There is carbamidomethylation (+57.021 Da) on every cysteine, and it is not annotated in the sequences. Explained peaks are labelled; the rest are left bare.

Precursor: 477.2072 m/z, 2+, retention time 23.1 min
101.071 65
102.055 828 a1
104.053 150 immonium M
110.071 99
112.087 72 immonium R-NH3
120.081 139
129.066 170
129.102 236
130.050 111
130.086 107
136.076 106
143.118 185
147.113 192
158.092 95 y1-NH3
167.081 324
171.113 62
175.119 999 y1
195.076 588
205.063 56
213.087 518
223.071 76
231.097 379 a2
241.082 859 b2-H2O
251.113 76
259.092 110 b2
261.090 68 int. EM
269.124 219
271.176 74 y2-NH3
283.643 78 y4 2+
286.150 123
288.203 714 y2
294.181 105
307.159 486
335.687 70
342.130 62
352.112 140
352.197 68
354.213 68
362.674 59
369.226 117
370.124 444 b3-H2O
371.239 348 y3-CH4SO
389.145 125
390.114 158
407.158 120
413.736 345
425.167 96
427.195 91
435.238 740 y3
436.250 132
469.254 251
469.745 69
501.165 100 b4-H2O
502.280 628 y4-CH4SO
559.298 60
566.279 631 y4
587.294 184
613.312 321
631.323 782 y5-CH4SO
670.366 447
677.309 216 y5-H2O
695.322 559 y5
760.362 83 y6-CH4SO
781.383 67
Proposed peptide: EEEMM(+15.99)IR
Estimated confidence: 0.99
Modifications: oxidation on M5
Calculated mass: 952.3994 Da
Matched intensity: 56%
Protein match: Splicing factor, proline- and glutamine-rich (Sfpq, Q8VIJ6)
Location: 567-573
Neutral mass: 952.400 Da

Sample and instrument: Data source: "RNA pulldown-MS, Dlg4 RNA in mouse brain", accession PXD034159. Biological source: Mus musculus. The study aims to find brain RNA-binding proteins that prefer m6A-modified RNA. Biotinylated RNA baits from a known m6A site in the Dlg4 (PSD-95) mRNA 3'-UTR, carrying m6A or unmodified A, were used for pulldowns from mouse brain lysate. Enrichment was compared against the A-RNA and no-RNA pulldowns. Sample conditions: material: brain lysate; extract: RNA pulldown eluate (biotin elution). Enzyme used for proteolysis: trypsin. The measurements were made on Q Exactive HF.